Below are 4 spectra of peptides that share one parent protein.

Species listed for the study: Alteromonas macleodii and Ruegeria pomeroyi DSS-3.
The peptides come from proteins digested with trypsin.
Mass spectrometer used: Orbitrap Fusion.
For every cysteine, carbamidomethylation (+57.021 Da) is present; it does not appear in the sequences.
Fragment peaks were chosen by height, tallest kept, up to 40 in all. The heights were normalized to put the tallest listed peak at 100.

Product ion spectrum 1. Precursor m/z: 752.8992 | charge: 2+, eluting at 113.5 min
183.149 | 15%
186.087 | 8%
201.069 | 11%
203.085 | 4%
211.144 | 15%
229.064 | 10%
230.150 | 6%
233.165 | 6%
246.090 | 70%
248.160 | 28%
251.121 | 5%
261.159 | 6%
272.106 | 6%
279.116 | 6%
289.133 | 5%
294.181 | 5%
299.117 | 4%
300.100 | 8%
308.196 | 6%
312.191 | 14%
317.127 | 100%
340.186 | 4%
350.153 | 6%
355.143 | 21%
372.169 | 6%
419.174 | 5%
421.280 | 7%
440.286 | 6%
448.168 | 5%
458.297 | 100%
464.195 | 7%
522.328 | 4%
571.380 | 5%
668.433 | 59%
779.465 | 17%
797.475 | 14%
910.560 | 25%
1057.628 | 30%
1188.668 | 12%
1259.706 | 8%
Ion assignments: [(248.160, "y2"), (458.297, "y4"), (571.380, "y5"), (668.433, "y6"), (797.475, "y7"), (910.560, "y8"), (1057.628, "y9"), (1188.668, "y10"), (1259.706, "y11"), (246.090, "b2"), (317.127, "b3"), (448.168, "b4"), (230.150, "y2-18"), (440.286, "y4-18"), (779.465, "y7-18"), (229.064, "b2-17"), (299.117, "b3-18"), (300.100, "b3-17"), (289.133, "a3"), (183.149, "internal PL-28"), (186.087, "internal NA"), (203.085, "internal AM"), (211.144, "internal PL"), (233.165, "internal FL-28"), (251.121, "internal MF-28"), (261.159, "internal FL"), (279.116, "internal MF"), (294.181, "internal PIT-18"), (308.196, "internal PLP"), (312.191, "internal PIT"), (340.186, "internal LEP"), (350.153, "internal AMF"), (421.280, "internal PLPI"), (464.195, "internal NAMF"), (522.328, "internal PLPIT")]
Rank 1: MNAMFLEPLPITK, 99%

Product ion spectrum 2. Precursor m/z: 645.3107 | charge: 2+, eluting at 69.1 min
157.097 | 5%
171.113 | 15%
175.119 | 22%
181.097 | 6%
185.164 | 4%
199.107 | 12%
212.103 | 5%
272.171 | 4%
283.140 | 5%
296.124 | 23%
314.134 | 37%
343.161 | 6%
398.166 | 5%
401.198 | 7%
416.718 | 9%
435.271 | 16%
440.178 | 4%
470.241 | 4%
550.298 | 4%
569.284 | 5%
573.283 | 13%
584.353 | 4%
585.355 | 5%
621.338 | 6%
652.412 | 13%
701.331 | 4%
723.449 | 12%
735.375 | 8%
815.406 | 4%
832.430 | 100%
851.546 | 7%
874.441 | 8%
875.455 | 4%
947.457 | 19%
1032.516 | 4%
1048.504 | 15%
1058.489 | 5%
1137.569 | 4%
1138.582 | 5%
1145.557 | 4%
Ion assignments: [(175.119, "y1"), (435.271, "y3"), (550.298, "y4"), (621.338, "y5"), (735.375, "y6"), (832.430, "y7"), (416.718, "y7^2"), (947.457, "y8"), (1048.504, "y9"), (1145.557, "y10"), (573.283, "y10^2"), (343.161, "b4"), (815.406, "y7-17"), (440.178, "b5-18"), (171.113, "internal PT-28"), (181.097, "internal PT-18"), (199.107, "internal PT"), (212.103, "internal PN"), (283.140, "internal PNA"), (296.124, "internal PTD-18"), (314.134, "internal PTD"), (398.166, "internal DPNA")]
Rank 1: GSPTDPNADFLR, 99%

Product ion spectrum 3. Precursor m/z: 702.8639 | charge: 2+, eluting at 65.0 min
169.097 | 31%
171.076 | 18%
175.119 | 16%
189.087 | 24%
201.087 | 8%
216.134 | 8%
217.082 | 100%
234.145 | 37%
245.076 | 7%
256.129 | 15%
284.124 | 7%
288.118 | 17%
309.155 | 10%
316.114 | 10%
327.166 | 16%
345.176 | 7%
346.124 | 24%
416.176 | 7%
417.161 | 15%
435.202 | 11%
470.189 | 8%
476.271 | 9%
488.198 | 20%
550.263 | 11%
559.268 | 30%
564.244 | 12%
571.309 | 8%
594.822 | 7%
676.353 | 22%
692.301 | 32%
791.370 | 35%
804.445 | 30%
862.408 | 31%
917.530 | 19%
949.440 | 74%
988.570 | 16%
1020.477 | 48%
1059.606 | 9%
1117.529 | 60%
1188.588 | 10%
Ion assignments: [(234.145, "y2"), (476.271, "y4"), (676.353, "y6"), (804.445, "y7"), (917.530, "y8"), (988.570, "y9"), (1059.606, "y10"), (594.822, "y11^2"), (217.082, "b2"), (346.124, "b3"), (417.161, "b4"), (488.198, "b5"), (216.134, "y2-18"), (345.176, "y3-18"), (470.189, "b5-18"), (189.087, "a2"), (201.087, "internal EA"), (245.076, "internal DE"), (316.114, "internal DEA")]
Rank 1: TDEAAIKAELESK, 99%
Probable second peptide in the scan: TDAPASAVQEMER, charge 2, m/z 702.82; its peaks: y1 175.119, b3 288.118, y3 435.202, y4 564.244, y5 692.301, y6 791.370, y7 862.408, y8 949.440, y9 1020.477, y10 1117.529

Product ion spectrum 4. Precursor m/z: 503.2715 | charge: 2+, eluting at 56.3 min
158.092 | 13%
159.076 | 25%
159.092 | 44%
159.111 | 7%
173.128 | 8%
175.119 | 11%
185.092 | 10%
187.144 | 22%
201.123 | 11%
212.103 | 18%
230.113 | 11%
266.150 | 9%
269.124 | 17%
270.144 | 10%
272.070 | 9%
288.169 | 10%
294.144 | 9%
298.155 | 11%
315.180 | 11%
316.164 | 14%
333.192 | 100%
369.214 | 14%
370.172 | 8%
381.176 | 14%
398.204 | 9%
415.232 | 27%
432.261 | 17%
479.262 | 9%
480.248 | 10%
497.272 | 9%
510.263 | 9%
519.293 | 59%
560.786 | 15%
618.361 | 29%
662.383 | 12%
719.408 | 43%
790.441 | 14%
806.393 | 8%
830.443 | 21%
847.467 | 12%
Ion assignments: [(333.192, "y2"), (432.261, "y3"), (519.293, "y4"), (618.361, "y5"), (719.408, "y6"), (847.467, "y7"), (159.076, "b2"), (315.180, "y2-18"), (316.164, "y2-17"), (415.232, "y3-17"), (830.443, "y7-17"), (269.124, "b3-18"), (370.172, "b4-18"), (173.128, "internal TV-28"), (201.123, "internal TV"), (212.103, "internal TQ-18"), (230.113, "internal TQ"), (159.092, "Imm-W")]
Rank 1: GTQTVSVWK, 99%

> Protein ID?
D-xylose-binding periplasmic protein (xylF, Q5LV41, Ruegeria pomeroyi).

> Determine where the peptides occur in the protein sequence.
TDEAAIKAELESK (41-53), GSPTDPNADFLR (152-163), GTQTVSVWK (254-262), MNAMFLEPLPITK (301-313).

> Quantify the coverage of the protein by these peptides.
The peptides include 47 of the 342 residues of the protein (14%).